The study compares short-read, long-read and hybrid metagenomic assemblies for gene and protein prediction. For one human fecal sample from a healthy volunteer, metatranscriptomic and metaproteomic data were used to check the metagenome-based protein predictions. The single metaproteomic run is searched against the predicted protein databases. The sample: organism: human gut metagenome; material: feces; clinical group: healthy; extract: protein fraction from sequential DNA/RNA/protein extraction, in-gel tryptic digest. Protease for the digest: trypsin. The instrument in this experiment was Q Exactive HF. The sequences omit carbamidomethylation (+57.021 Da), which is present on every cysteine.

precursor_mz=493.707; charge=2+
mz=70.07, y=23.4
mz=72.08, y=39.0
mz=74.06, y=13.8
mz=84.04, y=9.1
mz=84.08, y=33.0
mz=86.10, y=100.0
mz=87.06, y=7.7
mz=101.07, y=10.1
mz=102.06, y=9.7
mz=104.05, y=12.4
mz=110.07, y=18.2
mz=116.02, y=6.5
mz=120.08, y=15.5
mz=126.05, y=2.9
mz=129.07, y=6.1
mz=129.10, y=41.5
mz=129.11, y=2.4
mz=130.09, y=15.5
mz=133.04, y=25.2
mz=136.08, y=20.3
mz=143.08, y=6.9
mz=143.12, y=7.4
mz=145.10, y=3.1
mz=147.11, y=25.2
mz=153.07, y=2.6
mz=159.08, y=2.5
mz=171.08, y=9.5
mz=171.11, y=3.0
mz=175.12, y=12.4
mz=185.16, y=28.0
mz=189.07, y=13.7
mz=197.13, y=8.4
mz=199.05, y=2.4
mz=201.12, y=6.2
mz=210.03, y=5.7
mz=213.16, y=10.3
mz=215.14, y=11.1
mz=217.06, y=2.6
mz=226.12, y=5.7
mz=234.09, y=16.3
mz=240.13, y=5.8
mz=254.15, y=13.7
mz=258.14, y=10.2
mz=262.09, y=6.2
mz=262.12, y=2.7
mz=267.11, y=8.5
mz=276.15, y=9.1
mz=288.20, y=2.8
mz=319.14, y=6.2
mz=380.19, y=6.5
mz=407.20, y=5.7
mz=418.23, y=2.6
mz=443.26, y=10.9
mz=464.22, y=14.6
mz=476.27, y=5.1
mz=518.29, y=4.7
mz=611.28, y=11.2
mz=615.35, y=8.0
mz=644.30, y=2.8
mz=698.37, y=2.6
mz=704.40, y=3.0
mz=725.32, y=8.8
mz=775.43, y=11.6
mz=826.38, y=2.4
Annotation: 74.06: immonium T; 84.04: immonium E-H2O; 84.08: immonium K-NH3; 87.06: immonium N; 102.06: immonium E; 104.05: immonium M; 120.08: immonium F; 129.10: y1-H2O; 130.09: y1-NH3; 133.04: a1; 147.11: y1; 234.09: a2; 258.14: y2-H2O; 262.09: b2; 276.15: y2; 319.14: NFG internal; 407.20: y3; 464.22: y4; 611.28: y5; 725.32: y6; 826.38: y7
Putative peptide: CTNFGMEK
Match probability: 99%
Formula: C40H63N11O14S2; Theoretical neutral mass: 985.3997 Da; Matched intensity: 39%; Precursor neutral mass: 985.399 Da; Order not fixed by the main ion series: none